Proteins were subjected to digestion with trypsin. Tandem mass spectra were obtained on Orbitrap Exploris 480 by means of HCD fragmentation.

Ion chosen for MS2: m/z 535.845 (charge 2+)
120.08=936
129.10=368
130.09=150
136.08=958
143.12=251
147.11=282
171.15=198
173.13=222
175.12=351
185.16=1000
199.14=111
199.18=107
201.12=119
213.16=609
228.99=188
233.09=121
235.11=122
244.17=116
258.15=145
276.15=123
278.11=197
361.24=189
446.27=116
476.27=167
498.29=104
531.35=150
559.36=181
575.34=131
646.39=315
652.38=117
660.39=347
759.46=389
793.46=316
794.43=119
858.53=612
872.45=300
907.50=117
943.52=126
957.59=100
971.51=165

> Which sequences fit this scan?
IVVVEGILTK, firm, 99%

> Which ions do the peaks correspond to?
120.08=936 ?
129.10=368 y1-H2O
130.09=150 y1-NH3
136.08=958 ?
143.12=251 ?
147.11=282 y1
171.15=198 ?
173.13=222 ?
175.12=351 ?
185.16=1000 a2
199.14=111 ?
199.18=107 ?
201.12=119 ?
213.16=609 b2
228.99=188 ?
233.09=121 ?
235.11=122 ?
244.17=116 ?
258.15=145 ?
276.15=123 ?
278.11=197 ?
361.24=189 y3
446.27=116 ?
476.27=167 ?
498.29=104 ?
531.35=150 y5
559.36=181 ?
575.34=131 ?
646.39=315 ?
652.38=117 ?
660.39=347 y6
759.46=389 y7
793.46=316 ?
794.43=119 ?
858.53=612 y8
872.45=300 ?
907.50=117 ?
943.52=126 ?
957.59=100 y9
971.51=165 ?

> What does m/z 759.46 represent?
m/z 759.46 is assigned as y7, that is, the last 7 residues (VEGILTK), charge 1+.